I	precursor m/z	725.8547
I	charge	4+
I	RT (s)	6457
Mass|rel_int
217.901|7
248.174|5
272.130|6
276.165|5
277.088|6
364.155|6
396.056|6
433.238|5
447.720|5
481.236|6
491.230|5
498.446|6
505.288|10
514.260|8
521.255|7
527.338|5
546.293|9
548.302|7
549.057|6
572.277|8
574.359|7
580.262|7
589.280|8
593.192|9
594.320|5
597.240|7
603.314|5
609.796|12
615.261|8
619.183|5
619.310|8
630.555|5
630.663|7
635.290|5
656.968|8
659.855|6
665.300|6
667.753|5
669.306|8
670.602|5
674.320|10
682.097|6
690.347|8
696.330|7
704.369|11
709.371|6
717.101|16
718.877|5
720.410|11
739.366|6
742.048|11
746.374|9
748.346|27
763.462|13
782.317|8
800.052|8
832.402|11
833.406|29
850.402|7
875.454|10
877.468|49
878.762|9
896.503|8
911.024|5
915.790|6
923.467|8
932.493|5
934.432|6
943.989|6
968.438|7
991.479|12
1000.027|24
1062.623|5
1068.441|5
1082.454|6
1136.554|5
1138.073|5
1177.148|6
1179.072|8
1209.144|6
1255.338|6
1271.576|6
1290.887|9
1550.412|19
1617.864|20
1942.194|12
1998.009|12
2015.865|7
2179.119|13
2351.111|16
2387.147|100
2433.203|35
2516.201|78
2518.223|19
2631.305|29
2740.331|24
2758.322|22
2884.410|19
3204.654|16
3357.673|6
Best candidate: AAELEM(ox)ELNEHSLVIDTLKEVDETR
Probability: 99%
Close rivals: none in contention
Modifications: oxidation on M6
Molecular formula: C122H202N32O47S
Monoisotopic mass: 2899.4121 Da
Error: -7.7 ppm
Matched intensity: 29%
Bond coverage: 12 of 24
Protein: Prefoldin subunit 2 (PFDN2, Q9UHV9)
Observed mass: 2899.390 Da
Identified fragments: 276.165 y2 | 514.260 b5 | 603.314 y10^2 | 619.310 y5 | 659.855 y11^2 | 704.369 y18^3 | 709.371 y12^2 | 748.346 y6 | 1617.864 y14 | 1998.009 y17 | 2387.147 y20 | 2516.201 y21 | 2740.331 y23-18 | 2758.322 y23

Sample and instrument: organism=Homo sapiens. The sample: material: esophageal biopsy. Peptides were generated by digestion with trypsin. Run on timsTOF Pro 2.